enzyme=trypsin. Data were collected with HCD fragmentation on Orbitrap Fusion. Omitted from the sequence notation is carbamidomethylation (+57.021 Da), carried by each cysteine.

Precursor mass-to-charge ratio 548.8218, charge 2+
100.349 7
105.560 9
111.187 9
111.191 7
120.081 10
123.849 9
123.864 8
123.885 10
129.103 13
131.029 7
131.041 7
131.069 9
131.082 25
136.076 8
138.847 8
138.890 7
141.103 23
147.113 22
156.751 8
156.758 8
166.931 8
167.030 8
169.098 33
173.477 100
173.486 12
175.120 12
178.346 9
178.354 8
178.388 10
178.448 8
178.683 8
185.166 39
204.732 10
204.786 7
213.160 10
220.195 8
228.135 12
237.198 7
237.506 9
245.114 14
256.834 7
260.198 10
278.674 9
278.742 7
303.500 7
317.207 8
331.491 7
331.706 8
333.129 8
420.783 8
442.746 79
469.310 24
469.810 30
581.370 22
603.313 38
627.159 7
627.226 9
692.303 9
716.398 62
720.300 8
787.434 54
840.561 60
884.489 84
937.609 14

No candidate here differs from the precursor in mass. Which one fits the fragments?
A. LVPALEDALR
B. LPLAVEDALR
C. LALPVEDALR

A, i.e. LVPALEDALR. How many b and y ions match? 7 for A, 2 for B and 2 for C.

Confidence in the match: 99%
Assignments: 884.489 y8, 442.746 y8^2, 716.398 y6, 787.434 y7, 185.166 a2, 603.313 y5, 175.120 y1, 213.160 b2